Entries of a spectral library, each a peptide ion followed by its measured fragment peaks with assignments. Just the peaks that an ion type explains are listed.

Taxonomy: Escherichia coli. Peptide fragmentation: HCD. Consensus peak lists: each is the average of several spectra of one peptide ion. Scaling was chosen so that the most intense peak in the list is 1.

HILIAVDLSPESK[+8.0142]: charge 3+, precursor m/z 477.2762
* 102.06	0.201 imm E
* 110.07	1.000 imm H
* 137.12	0.499 y1-H2O
* 155.13	0.195 y1
* 157.10	0.149 SP-CO internal
* 185.09	0.177 SP internal
* 185.13	0.556 IA internal
* 199.11	0.241 PE-CO internal
* 201.12	0.395 LS internal
* 223.15	0.975 a2
* 224.15	0.157 y2-H2O
* 227.10	0.332 PE internal
* 242.16	0.752 y2
* 251.15	0.841 b2
* 284.19	0.588 IAV internal
* 346.22	0.926 b3-H2O
* 353.19	0.222 y3-H2O
* 364.23	0.496 b3
* 468.25	0.631 y4
* 548.35	0.325 b5
* 555.28	0.277 y5
Posterior probability: 99%

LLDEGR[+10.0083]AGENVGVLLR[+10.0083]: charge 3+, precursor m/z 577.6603
* 102.05	0.172 imm E
* 185.13	1.000 y1
* 199.18	0.951 a2
* 217.08	0.207 DE-CO internal
* 227.17	0.164 b2
* 245.08	0.134 DE internal
* 298.21	0.207 y2
* 411.29	0.187 y3
* 567.38	0.624 y5
* 630.87	0.298 y12²⁺
* 666.45	0.121 y6
* 695.39	0.496 y13²⁺
* 752.90	0.521 y14²⁺
* 780.49	0.167 y7
* 809.44	0.203 y15²⁺
* 966.56	0.246 y9
* 1037.60	0.281 y10
Posterior probability: 99%

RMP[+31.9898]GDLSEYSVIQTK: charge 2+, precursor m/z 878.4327
* 129.10	0.290 y1-H2O
* 130.09	0.176 y1-NH3
* 136.08	0.302 imm Y
* 147.11	0.374 y1
* 230.11	0.121 QT internal
* 230.15	0.240 y2-H2O
* 242.15	0.188 IQ internal
* 248.16	1.000 y2
* 358.21	0.515 y3-H2O
* 359.19	0.584 y3-NH3
* 376.22	0.540 y3
* 417.19	0.150 b3
* 489.30	0.499 y4
* 575.74	0.215 b10-H2O²⁺
* 589.24	0.506 b5
* 675.40	0.119 y6
* 702.32	0.127 b6
* 789.36	0.114 b7
* 869.43	0.115 prec-H2O²⁺
* 869.92	0.268 prec-NH3²⁺
* 918.40	0.506 b8
* 1081.46	0.180 b9
* 1150.49	0.327 b10-H2O
* 1167.62	0.154 y10
* 1168.49	0.341 b10
* 1239.56	0.273 a11
* 1267.56	0.855 b11
* 1352.65	0.330 a12
* 1380.65	0.732 b12
* 1508.71	0.405 b13
Posterior probability: 99%